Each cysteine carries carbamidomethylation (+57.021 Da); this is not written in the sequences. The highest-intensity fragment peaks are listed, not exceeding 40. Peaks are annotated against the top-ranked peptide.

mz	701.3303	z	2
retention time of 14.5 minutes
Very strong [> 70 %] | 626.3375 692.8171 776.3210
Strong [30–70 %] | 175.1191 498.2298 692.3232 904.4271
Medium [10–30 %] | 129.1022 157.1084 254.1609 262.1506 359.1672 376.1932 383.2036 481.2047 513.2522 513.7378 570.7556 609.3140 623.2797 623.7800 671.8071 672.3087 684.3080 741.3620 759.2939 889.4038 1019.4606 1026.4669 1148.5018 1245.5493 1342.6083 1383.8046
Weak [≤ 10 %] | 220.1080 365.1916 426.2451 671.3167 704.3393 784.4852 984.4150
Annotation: 175.1191 y1 +R | 262.1506 y2 +S | 376.1932 y3 +N | 513.2522 y4 +H | 626.3375 y5 +I | 741.3620 y6 +D | 904.4271 y7 +Y | 1019.4606 y8 +D | 1148.5018 y9 +E | 1245.5493 y10 +P | 623.2797 y10^2 | 254.1609 b2 +RP | 383.2036 b3 +E | 498.2298 b4 +D | 776.3210 b6 +YD | 889.4038 b7 +I | 1026.4669 b8 +H | 513.7378 b8^2 | 570.7556 b9^2 +N | 157.1084 y1-H2O | 359.1672 y3-NH3 | 609.3140 y5-NH3 | 365.1916 b3-H2O | 481.2047 b4-NH3 | 759.2939 b6-NH3 | 692.3232 prec-H2O^2 | 692.8171 prec-NH3^2 | 623.7800 y10^2 13C
Best match: RPEDYDIHNSR
Confidence in the match: confident, 99%
PTMs: none
Error: +2.0 ppm
Intensity explained: 85%
Organism: Homo sapiens
Measured neutral mass: 1400.646 Da
Order not shown by the fragments: none

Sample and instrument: The specimen is from Homo sapiens. Conditions of this sample: clinical group: histologically normal; time: fetal; material: ovary; extract: basic reversed-phase peptide fractionation; method: basic reversed-phase fractionation, LTQ Orbitrap Elite; fraction: 12. Proteins were digested with trypsin. Fragmentation: HCD.